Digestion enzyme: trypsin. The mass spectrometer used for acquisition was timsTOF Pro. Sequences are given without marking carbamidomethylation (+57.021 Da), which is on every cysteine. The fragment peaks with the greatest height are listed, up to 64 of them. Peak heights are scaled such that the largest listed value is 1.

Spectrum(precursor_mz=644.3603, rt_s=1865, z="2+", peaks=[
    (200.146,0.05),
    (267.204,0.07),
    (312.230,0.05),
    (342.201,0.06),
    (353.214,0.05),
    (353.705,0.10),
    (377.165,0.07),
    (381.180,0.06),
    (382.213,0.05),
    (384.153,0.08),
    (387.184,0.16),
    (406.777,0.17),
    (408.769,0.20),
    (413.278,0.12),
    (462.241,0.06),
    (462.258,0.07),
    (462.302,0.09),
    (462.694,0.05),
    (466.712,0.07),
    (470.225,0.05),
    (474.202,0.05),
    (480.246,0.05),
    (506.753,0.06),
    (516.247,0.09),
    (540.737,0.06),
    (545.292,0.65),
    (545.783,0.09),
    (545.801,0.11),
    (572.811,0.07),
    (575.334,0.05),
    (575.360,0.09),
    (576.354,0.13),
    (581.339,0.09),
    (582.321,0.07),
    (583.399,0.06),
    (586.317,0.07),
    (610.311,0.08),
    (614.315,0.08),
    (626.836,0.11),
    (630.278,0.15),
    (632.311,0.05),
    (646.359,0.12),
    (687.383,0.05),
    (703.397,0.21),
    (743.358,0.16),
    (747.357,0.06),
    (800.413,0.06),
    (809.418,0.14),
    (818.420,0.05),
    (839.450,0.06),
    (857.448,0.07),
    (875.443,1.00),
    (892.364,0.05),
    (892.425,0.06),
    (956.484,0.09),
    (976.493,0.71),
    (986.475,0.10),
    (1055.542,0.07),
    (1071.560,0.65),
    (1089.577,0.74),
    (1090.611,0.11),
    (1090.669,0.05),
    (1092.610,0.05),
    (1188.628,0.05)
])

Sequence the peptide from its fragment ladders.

Neutral mass 1286.706 Da (precursor m/z 644.3603, 2+).

The y series goes from the C-terminus, and its starting value is water plus a proton (19.018):
y? 462.258: +443.240 = a gap (residues unknown)
y? 575.334: +113.076 = L/I
y? 703.397: +128.063 = Q
y? 818.420: +115.023 = D
y? 875.443: +57.023 = G
y? 976.493: +101.050 = T
y? 1089.577: +113.084 = L/I
y? 1188.628: +99.051 = V
MH+ - last y ion: 99.09 = V

The b ions, taken from the N-terminus, build up from a proton (1.007):
b? 312.230: +311.223 = a gap (residues unknown)
b? 413.278: +101.048 = T

That gives VVLTGDQL[443.240 Da]; these steps do not settle the rest. L stands for leucine or isoleucine, which have the same mass.

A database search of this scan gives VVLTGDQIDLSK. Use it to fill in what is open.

443.240 Da is DLSK, whose residues add up to 443.238.
Peptide mass: 1286.708 Da (calculated).

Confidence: near certain
Identified fragments: 875.443 (y8); 1089.577 (y10); 976.493 (y9); 1071.560 (y10-H2O); 545.292 (y10^2); 703.397 (y6); 387.184 (internal LTGD); 413.278 (b4); 586.317 (y11-NH3^2); 857.448 (y8-H2O); 462.258 (y4); 800.413 (y7-H2O); 342.201 (internal IDL); 480.246 (y9-NH3^2); 1188.628 (y11); 575.334 (y5); 312.230 (b3); 818.420 (y7)